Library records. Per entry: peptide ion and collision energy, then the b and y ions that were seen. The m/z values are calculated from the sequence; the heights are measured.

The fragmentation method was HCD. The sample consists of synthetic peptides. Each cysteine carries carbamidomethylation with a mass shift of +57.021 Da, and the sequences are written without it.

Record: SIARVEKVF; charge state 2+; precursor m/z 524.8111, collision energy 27
    [166.086,11] y1
    [201.123,8] b2
    [265.155,18] y2
    [392.737,10] b7++
    [393.250,6] y3
    [424.753,2] y7++
    [442.272,100] b8++
    [527.330,3] b5
    [656.373,17] b6
    [784.468,51] b7
    [848.499,8] y7
    [883.536,8] b8

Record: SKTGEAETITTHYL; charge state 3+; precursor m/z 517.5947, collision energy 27
    [132.102,5] y1
    [216.134,19] b2
    [287.645,3] b6++
    [295.165,6] y2
    [317.182,3] b3
    [317.663,9] y5++
    [352.167,5] b7++
    [374.203,8] b4
    [402.690,7] b8++
    [424.729,3] y7++
    [432.224,24] y3
    [509.756,2] b10++
    [533.272,22] y4
    [574.283,16] b6
    [628.810,2] b12++
    [634.320,100] y5
    [703.326,23] b7
    [710.341,1] b13++
    [747.404,22] y6
    [804.373,33] b8
    [848.451,17] y7
    [917.457,3] b9
    [977.494,1] y8

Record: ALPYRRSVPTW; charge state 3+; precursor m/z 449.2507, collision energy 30
    [185.128,7] b2
    [205.097,12] y1
    [306.145,1] y2
    [403.198,3] y3
    [422.743,3] b7++
    [472.277,9] b8++
    [520.804,2] b9++
    [532.785,1] y8++
    [571.327,27] b10++
    [581.312,100] y9++
    [637.854,1] y10++

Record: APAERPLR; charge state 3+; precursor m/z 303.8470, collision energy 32
    [169.097,6] b2
    [175.119,27] y1
    [193.132,2] y3++
    [271.182,16] y4++
    [288.203,2] y2
    [335.703,10] y5++
    [371.222,100] y6++
    [385.256,30] y3
    [419.748,22] y7++

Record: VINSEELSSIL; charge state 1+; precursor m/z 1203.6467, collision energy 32
    [213.160,32] b2
    [327.203,42] b3
    [414.235,25] b4
    [543.277,36] b5
    [672.320,100] b6
    [785.404,34] b7
    [872.436,14] b8

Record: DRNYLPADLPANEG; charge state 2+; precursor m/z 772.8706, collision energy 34
    [205.082,1] y2
    [272.135,2] b2
    [319.125,9] y3
    [386.178,3] b3
    [390.162,2] y4
    [473.225,2] b8++
    [487.215,32] y5
    [549.242,10] b4
    [600.299,3] y6
    [662.326,35] b5
    [830.416,9] b7
    [883.416,3] y9
    [945.442,100] b8
    [1058.526,28] b9
    [1226.616,5] b11
    [1340.659,3] b12

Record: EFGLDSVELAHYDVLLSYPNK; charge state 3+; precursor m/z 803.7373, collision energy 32
    [147.113,9] y1
    [261.156,12] y2
    [277.118,21] b2
    [334.140,13] b3
    [358.208,100] y3
    [521.272,21] y4
    [608.304,18] y5
    [674.848,17] y11++
    [710.367,10] y12++
    [721.388,16] y6
    [766.909,7] y13++
    [831.430,12] y14++
    [834.472,11] y7
    [880.965,8] y15++
    [924.481,18] y16++
    [933.540,6] y8
    [981.994,48] y17++
    [1038.536,6] y18++
    [1048.567,10] y9
    [1067.047,31] y19++
    [1211.631,20] y10
    [1348.690,22] y11
    [1419.727,11] y12

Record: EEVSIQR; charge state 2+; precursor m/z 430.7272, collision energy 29
    [175.119,12] y1
    [259.092,14] b2
    [301.685,3] y5++
    [303.178,27] y2
    [416.262,23] y3
    [503.294,100] y4
    [602.362,45] y5
    [731.405,3] y6

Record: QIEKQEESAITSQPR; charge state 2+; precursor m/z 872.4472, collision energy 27
    [175.119,12] y1
    [242.150,20] b2
    [272.172,40] y2
    [371.193,24] b3
    [400.230,4] y3
    [487.262,36] y4
    [588.310,88] y5
    [627.346,12] b5
    [687.355,56] y12++
    [701.394,24] y6
    [751.876,96] y13++
    [756.389,8] b6
    [772.431,32] y7
    [859.463,72] y8
    [885.431,12] b7
    [972.463,8] b8
    [988.506,60] y9
    [1117.548,88] y10
    [1156.584,20] b10
    [1245.607,100] y11
    [1373.702,12] y12
    [1502.745,24] y13

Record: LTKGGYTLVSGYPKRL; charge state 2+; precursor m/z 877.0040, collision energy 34
    [215.139,14] b2
    [288.203,7] y2
    [343.234,4] b3
    [400.255,12] b4
    [457.277,7] b5
    [513.351,38] y4
    [620.340,19] b6
    [676.414,6] y5
    [677.380,2] y12++
    [721.388,5] b7
    [733.436,24] y6
    [769.938,57] y14++
    [811.457,5] b15++
    [820.468,100] y7
    [834.472,4] b8
    [919.536,56] y8
    [933.540,3] b9
    [1020.572,8] b10
    [1032.620,42] y9
    [1133.668,56] y10
    [1240.657,4] b12
    [1296.731,20] y11
    [1353.753,30] y12
    [1410.774,95] y13
    [1538.869,14] y14
    [1639.917,2] y15

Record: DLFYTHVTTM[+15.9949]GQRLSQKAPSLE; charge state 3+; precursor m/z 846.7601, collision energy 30
    [148.060,13] y1
    [229.118,48] b2
    [261.145,18] y2
    [348.177,5] y3
    [376.187,53] b3
    [445.229,100] y4
    [516.266,25] y5
    [539.250,7] b4
    [640.298,10] b5
    [644.361,6] y6
    [777.357,11] b6
    [781.404,6] y14++
    [783.872,5] b13++
    [831.928,21] y15++
    [840.414,5] b14++
    [876.425,21] b7
    [881.462,32] y16++
    [947.959,11] b16++
    [949.991,33] y17++
    [1000.515,39] y18++
    [1012.007,19] b17++
    [1047.526,26] b18++
    [1082.047,19] y19++

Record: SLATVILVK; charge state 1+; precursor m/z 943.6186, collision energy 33
    [147.113,20] y1
    [201.123,37] b2
    [246.181,22] y2
    [272.160,39] b3
    [359.265,47] y3
    [373.208,67] b4
    [472.277,100] b5
    [472.349,55] y4
    [571.418,12] y5
    [585.361,67] b6
    [672.465,12] y6
    [698.445,22] b7
    [743.503,8] y7
    [797.513,4] b8

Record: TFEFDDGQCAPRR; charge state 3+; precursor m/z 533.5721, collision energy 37
    [175.119,20] y1
    [249.123,35] b2
    [250.159,1] y4++
    [330.174,3] y5++
    [422.714,100] y7++
    [428.273,4] y3
    [480.227,46] y8++
    [499.310,3] y4
    [537.741,16] y9++
    [611.275,41] y10++
    [659.341,3] y5
    [675.796,41] y11++
    [749.331,5] y12++
    [844.421,1] y7